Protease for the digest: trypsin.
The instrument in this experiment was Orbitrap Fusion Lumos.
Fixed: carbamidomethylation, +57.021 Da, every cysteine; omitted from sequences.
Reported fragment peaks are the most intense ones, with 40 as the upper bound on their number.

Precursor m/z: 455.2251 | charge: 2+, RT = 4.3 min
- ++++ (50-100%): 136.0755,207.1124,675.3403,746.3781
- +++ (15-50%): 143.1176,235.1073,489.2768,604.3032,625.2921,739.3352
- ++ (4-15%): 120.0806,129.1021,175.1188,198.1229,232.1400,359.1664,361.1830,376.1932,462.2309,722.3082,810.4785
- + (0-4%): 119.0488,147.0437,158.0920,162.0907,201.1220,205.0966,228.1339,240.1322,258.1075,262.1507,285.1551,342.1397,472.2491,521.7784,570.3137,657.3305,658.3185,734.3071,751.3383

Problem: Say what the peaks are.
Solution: 136.0755 = Imm-Y; 158.0920 = y1-NH3; 175.1188 = y1; 207.1124 = a2; 228.1339 = int. IN; 235.1073 = b2; 258.1075 = int. AAD; 262.1507 = y2; 359.1664 = y3-NH3; 376.1932 = y3; 472.2491 = y4-NH3; 489.2768 = y4; 604.3032 = y5; 657.3305 = y6-H2O; 658.3185 = y6-NH3; 675.3403 = y6; 746.3781 = y7

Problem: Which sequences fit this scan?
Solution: YAADINSR
Confidence: 0.99